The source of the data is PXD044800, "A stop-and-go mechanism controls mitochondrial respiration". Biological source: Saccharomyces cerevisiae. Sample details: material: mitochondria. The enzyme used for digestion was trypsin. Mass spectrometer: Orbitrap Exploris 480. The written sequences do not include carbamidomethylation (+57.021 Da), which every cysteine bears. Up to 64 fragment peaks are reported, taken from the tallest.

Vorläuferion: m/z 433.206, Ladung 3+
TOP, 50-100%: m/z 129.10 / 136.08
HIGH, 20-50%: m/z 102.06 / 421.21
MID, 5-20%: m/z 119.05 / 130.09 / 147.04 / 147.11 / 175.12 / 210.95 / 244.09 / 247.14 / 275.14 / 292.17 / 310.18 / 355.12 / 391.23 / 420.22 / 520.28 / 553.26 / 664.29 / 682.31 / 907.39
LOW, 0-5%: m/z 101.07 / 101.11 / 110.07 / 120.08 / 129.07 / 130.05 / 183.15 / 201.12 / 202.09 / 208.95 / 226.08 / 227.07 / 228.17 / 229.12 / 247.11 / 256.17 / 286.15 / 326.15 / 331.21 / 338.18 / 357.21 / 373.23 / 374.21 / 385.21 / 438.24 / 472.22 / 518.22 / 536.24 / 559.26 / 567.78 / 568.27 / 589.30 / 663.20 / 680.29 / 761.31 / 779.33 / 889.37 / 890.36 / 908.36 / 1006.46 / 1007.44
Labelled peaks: 147.11 -> y1; 310.18 -> y2; 438.24 -> y3; 553.26 -> y4; 664.29 -> y5; 907.39 -> y7; 567.78 -> y9++; 292.17 -> b2; 391.23 -> b3; 520.28 -> b4; 129.10 -> y1-H2O; 130.09 -> y1-NH3; 420.22 -> y3-H2O; 421.21 -> y3-NH3; 761.31 -> y6-NH3; 889.37 -> y7-H2O; 890.36 -> y7-NH3; 559.26 -> y9-NH3++; 275.14 -> b2-NH3; 373.23 -> b3-H2O; 374.21 -> b3-NH3; 201.12 -> int(VE-CO); 226.08 -> int(NE(-h2o)); 227.07 -> int(E(-h2o)D); 228.17 -> int(KV); 229.12 -> int(VE); 244.09 -> int(EN); 355.12 -> int(ENE(-h2o)); 357.21 -> int(KVE); 101.07 -> imm Q; 101.11 -> imm K; 102.06 -> imm E; 136.08 -> imm Y
Suggested sequence: YKVENE(-h2o)DQYK
Conf.: moderate, 65%
Alternatives: YKVENED(-h2o)QYK [very low, 10%]; YKVE(-h2o)NEDQYK [very low, 10%]